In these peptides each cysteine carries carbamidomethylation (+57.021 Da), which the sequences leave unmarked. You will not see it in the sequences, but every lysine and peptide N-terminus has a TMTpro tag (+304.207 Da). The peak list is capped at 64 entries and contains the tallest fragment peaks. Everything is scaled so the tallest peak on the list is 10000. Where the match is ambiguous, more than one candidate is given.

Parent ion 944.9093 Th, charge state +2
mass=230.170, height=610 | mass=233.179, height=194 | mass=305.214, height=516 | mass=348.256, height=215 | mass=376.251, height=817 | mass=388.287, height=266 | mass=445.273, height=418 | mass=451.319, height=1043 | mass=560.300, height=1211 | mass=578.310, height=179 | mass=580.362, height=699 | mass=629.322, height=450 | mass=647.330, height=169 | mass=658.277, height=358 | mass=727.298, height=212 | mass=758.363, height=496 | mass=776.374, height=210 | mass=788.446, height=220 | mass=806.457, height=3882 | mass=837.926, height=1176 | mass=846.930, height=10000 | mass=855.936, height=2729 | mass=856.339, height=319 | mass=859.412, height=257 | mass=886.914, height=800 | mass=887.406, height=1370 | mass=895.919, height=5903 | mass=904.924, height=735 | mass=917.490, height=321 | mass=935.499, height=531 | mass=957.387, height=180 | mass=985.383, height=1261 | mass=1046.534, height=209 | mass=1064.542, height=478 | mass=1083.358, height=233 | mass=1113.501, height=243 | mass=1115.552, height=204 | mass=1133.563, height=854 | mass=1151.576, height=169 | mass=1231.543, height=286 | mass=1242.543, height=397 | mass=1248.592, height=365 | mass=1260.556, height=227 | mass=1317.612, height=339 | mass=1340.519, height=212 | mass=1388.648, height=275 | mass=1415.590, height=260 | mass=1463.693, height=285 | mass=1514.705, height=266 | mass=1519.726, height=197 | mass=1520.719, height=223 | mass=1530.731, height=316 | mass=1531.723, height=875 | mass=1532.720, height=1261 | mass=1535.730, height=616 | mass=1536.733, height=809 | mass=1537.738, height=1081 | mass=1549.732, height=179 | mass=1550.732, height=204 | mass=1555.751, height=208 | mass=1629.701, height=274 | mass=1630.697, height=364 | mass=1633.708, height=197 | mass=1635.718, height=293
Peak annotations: prec-H3PO4++ = 895.92, y4 = 806.46, b6-H3PO4 = 985.38, b3-H3PO4 = 560.30, y1 = 451.32, y7-H3PO4 = 1133.56, b1 = 376.25, y2 = 580.36, y5 = 935.50, cleaved tag = 305.21, y6 = 1064.54, b2-H3PO4 = 445.27, y8-H3PO4 = 1248.59, b3 = 658.28, y5-H2O = 917.49, b5-H3PO4 = 856.34, y7 = 1231.54, y9-H3PO4 = 1415.59, b6 = 1083.36, y4-H2O = 788.45, a1 = 348.26, b9-H3PO4 = 1340.52, b4-H3PO4 = 727.30, y6-H2O = 1046.53
Match: AS(ph)DS(ph)EEPEEK (prob. 99%)
PTMs: phosphorylation on S2 and phosphorylation on S4; Mass error: +0.2 ppm; Share of listed intensity explained: 42%; Bond coverage: 7 of 9; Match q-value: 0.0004; Protein: Endoplasmic reticulum junction formation protein lunapark (LNPK, Q9C0E8); Residues: 383-392; Order not shown by the fragments: S2-D3, P7-E8

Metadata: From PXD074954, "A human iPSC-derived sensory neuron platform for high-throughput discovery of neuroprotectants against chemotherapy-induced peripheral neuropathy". Source species: Homo sapiens. SDS lysis, reduction/alkylation, methanol/chloroform precipitation, Lys-C/trypsin digestion, Fe-NTA phosphopeptide enrichment, TMTpro 18plex labelling, high-pH reversed-phase fractionation into 24 fractions, LC-MS/MS on Orbitrap Ascend. Recorded for this sample: run type: fraction series; extract: Fe-NTA phosphopeptide enrichment; fraction: 17. Proteins were proteolysed with trypsin. Fragmentation: HCD; instrument: Orbitrap Ascend.